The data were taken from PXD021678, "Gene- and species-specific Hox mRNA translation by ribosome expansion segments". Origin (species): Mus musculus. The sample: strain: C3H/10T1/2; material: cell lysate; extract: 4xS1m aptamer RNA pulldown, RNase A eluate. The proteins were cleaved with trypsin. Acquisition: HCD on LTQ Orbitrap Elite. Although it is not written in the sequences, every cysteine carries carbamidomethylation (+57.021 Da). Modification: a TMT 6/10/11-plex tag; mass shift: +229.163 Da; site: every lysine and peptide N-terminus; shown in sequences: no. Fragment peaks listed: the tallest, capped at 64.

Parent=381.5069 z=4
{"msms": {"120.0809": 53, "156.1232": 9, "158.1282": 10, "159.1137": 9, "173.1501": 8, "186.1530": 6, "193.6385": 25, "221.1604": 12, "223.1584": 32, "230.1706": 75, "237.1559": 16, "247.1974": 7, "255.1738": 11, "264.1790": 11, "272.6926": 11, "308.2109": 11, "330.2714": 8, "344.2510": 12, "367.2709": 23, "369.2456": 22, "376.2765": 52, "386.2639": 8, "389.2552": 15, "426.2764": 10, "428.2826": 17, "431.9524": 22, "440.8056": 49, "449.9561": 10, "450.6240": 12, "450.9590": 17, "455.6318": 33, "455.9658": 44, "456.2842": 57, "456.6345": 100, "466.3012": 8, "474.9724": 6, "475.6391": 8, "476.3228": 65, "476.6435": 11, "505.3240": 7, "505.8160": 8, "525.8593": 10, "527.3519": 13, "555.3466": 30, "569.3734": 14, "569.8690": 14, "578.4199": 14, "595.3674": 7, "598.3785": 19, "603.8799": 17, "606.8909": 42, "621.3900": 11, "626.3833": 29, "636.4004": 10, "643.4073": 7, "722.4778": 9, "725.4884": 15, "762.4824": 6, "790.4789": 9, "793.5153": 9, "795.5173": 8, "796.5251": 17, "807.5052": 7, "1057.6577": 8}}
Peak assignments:
120.0809  imm(F)
193.6385  b1++
230.1706  cleaved tag
237.1559  b2++
367.2709  y2++
376.2765  y1+
440.8056  y3++
476.3228  y4++
525.8593  y5++
555.3466  b3-NH3+
569.3734  y6++
626.3833  b4-NH3+
643.4073  b4+
762.4824  a5+
790.4789  b5+
Assignment: RSVAFKK (99%)
Calculated monoisotopic mass: 1521.9964 Da
Matched intensity: 37%
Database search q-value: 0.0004